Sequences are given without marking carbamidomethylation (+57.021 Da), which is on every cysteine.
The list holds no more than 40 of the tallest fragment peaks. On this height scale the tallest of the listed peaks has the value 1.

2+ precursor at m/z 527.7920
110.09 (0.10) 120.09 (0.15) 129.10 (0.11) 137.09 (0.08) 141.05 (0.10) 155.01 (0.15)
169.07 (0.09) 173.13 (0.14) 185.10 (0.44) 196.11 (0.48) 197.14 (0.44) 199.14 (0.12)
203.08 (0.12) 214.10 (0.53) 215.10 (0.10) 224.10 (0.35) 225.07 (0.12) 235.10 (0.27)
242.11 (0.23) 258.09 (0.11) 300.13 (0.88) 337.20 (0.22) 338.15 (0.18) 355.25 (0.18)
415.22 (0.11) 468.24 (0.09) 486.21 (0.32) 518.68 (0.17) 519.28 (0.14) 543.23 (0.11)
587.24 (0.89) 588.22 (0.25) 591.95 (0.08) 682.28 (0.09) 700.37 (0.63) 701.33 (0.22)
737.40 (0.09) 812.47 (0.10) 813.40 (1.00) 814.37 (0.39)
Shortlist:
* QLLLTADDR[Label:13C(6)15N(4)] [confident]
Modified residues: a heavy SILAC label on R9 | Share of listed intensity explained: 68% | Bond coverage: 7 of 8 | Organism: Homo sapiens
Fragment matches:
y1: 185.10
y2: 300.13
y3: 415.22
y4: 486.21
y5: 587.24
y6: 700.37
y7: 813.40
b2: 242.11
b3: 355.25
y6-H2O: 682.28
b2-H2O: 224.10
b3-H2O: 337.20
b7-H2O: 737.40
a2: 214.10
b4 or y4-H2O: 468.24
precursor-H2O++: 518.68
y5 isotope: 588.22
y6 isotope: 701.33
y7 isotope: 814.37

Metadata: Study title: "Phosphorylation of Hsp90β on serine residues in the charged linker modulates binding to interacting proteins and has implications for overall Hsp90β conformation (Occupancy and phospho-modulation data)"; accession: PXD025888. The sample was prepared from Homo sapiens. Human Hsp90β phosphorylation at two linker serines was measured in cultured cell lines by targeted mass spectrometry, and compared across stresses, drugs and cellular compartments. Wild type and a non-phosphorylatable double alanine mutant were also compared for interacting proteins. MS instrument: Orbitrap Fusion. The fragment scans are low resolution (about ±0.5 m/z).